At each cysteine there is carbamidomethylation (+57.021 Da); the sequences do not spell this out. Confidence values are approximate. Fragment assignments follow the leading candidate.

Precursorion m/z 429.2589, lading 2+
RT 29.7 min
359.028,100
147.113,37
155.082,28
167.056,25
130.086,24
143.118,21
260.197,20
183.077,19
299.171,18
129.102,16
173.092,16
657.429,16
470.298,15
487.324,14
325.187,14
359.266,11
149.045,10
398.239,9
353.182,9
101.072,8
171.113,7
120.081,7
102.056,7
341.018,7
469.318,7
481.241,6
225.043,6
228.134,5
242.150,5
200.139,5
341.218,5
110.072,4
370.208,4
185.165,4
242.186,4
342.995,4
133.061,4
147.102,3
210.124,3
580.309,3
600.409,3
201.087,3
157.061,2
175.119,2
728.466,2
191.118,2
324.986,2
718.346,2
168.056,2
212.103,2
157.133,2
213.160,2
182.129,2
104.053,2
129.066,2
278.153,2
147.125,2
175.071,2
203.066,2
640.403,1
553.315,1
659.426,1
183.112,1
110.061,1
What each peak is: 101.072 (imm Q); 102.056 (a1); 129.102 (y1-H2O); 130.086 (y1-NH3); 147.113 (y1); 173.092 (a2); 183.077 (b2-H2O); 201.087 (b2); 242.150 (int. AGL); 242.186 (y2-H2O); 260.197 (y2); 299.171 (int. GLQ); 341.218 (int. LQV); 353.182 (b4-H2O); 359.266 (y3); 370.208 (int. AGLQ); 398.239 (int. GLQV); 470.298 (y4-NH3); 481.241 (b5-H2O); 487.324 (y4); 580.309 (b6-H2O); 600.409 (y5); 640.403 (y6-NH3); 657.429 (y6); 728.466 (y7)
Best candidate: EAGLQVIK
Certainty: confident
Formula: C38H68N10O12; Theoretical neutral mass: 856.5018 Da; Error: +1.7 ppm; Share of listed intensity explained: 48%; Cleavages seen: 7 of 7; Order not fixed by the main ion series: none

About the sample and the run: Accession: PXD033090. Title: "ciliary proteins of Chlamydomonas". Species of origin: Chlamydomonas reinhardtii. Proteolytic enzyme: trypsin. Setup: Q Exactive HF, HCD.